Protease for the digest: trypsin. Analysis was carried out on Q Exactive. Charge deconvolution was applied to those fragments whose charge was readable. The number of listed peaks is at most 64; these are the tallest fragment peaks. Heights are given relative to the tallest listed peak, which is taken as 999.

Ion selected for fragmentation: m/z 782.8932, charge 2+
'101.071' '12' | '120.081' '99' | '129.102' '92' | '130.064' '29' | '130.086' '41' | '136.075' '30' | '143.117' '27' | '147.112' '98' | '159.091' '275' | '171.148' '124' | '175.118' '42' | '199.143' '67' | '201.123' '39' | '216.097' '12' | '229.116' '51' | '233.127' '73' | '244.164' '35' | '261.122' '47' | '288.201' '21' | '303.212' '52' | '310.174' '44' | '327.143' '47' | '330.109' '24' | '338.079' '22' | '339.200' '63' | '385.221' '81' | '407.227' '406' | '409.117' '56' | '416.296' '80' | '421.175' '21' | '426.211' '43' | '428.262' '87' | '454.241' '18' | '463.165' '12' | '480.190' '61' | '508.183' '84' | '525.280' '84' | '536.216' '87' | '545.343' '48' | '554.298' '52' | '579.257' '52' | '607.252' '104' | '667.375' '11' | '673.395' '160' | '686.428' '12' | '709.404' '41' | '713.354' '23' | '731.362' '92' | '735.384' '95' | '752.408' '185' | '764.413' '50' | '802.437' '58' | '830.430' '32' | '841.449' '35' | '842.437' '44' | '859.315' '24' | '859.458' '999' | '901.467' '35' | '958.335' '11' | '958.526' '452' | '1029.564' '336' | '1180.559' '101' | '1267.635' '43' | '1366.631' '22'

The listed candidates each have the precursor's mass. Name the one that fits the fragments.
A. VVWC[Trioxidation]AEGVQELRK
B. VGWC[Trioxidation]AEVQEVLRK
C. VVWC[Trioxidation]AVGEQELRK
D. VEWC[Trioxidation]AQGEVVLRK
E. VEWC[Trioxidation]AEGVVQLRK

C. Tally of matched b and y ions: 13 for A, 3 for B, 15 for C, 4 for D and 4 for E.

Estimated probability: 0.90
Peaks accounted for:
ion	m/z
y7	859.458
y8	958.526
y9	1029.564
imm. W	159.091
y5	673.395
a2	171.148
b5	607.252
y10	1180.559
y1	147.112
y1-H2O	129.102
b4	536.216
int VWC[Trioxidation]A	508.183
b3	385.221
y3	416.296
b2	199.143
y6	802.437
int WC[Trioxidation]A	409.117
y2	303.212
a5	579.257
y4	545.343
y7-NH3	842.437
y1-NH3	130.086
y7-H2O	841.449
y11	1366.631
int WC[Trioxidation]	338.079
imm. Q	101.071